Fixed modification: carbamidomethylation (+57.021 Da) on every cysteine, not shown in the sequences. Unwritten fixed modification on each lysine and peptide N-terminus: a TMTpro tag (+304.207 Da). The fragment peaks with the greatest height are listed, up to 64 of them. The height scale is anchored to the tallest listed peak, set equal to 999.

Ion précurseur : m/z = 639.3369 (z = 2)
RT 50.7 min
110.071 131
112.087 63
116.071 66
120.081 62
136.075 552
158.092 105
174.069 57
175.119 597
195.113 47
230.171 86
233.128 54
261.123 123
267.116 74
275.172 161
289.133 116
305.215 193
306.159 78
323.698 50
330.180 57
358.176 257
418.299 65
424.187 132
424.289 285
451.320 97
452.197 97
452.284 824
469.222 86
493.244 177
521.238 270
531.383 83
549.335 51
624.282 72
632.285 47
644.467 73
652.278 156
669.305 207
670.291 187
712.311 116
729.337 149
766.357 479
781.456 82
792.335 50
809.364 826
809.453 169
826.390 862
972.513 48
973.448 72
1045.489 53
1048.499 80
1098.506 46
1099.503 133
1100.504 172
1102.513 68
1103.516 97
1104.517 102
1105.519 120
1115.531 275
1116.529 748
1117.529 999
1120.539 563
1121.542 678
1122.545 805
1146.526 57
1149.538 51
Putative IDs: {"FPPYYMR": "firm"}
Mods: only the fixed ones
Chemical formula: C56[13C]7H89N11[15N]2O13S
Theoretical neutral mass: 1276.6599 Da
Precursor error: -0.5 ppm
Bonds covered: 6 of 6
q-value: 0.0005
Protein: Y-box-binding protein 1 (YBX1, P67809)
Assignments: {"175.119": "y1", "306.159": "y2", "469.222": "y3", "632.285": "y4", "729.337": "y5", "826.390": "y6", "452.284": "b1", "549.335": "b2", "809.453": "b4", "972.513": "b5", "158.092": "y1-17", "289.133": "y2-17", "452.197": "y3-17", "712.311": "y5-17", "809.364": "y6-17", "424.289": "a1", "781.456": "a4", "358.176": "int PPY", "424.187": "int PYY", "521.238": "int PPYY", "652.278": "int PPYYM", "112.087": "R-17 immonium", "120.081": "F immonium", "136.075": "Y immonium", "305.215": "intact tag"}

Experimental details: The sample derives from Homo sapiens. Cell lysis in 8 M urea/EPPS, reduction (TCEP), alkylation (iodoacetamide), chloroform-methanol precipitation, Lys-C/trypsin digestion, TMTpro/TMTproD labelling with bridge channel, pooling, Sep-Pak desalting; Orbitrap Exploris 480 / Eclipse LC-MS/MS. Sample details: material: cells. The proteins underwent trypsin digestion. Fragmentation method: HCD.